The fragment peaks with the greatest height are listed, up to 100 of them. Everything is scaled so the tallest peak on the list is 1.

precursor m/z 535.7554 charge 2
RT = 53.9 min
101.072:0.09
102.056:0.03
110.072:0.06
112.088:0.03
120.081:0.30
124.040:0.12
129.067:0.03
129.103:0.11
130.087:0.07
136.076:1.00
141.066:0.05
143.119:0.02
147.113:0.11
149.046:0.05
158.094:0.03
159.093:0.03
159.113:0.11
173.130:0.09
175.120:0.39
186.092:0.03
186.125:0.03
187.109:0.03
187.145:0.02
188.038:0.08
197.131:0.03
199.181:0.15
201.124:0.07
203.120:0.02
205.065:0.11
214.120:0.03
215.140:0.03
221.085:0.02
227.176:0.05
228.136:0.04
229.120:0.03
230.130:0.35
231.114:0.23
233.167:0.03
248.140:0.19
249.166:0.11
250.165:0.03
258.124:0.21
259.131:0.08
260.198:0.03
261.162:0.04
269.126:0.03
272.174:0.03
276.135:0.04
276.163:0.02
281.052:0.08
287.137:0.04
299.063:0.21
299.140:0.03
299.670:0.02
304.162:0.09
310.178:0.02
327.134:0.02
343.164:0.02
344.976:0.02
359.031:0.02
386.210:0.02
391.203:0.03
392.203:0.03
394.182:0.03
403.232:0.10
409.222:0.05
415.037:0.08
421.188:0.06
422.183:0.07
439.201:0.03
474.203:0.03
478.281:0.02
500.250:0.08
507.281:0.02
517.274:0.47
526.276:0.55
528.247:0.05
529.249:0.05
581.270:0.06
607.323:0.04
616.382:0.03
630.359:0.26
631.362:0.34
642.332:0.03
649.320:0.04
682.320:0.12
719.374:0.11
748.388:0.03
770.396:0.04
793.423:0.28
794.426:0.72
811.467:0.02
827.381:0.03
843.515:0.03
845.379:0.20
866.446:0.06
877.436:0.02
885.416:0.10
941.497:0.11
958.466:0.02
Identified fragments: y1 = 147.113 | y6 = 719.374 | y7 = 866.446 | b2 = 205.065 | y1-H2O = 129.103 | y1-NH3 = 130.087 | b2-CH4SO = 141.066 | F immonium = 120.081
Peptide matches:
  GM(ox)FPDNFVK, probability 90%
Theoretical neutral mass: 1069.4903 Da
Bonds covered: 3 of 8
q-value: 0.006
Species: Homo sapiens
Observed mass: 1069.496 Da
Residues the ladder does not order: G1-M2, P4-V8
Further peaks fit a co-eluting peptide: QFYINVER, 2+, precursor 534.78. Ions: y1 = 175.120 | b2 = 276.135 | y2 = 304.162 | y3 = 403.232 | b3 = 439.201 | y4 = 517.274 | y5 = 630.359 | y6 = 793.423

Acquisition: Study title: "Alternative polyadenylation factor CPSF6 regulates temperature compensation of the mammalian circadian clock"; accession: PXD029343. The sample was prepared from Homo sapiens. Recorded for this sample: strain: U-2 OS; material: cells. Protein digestion was performed with trypsin. Precursors were fragmented using HCD; instrument: Q Exactive HF.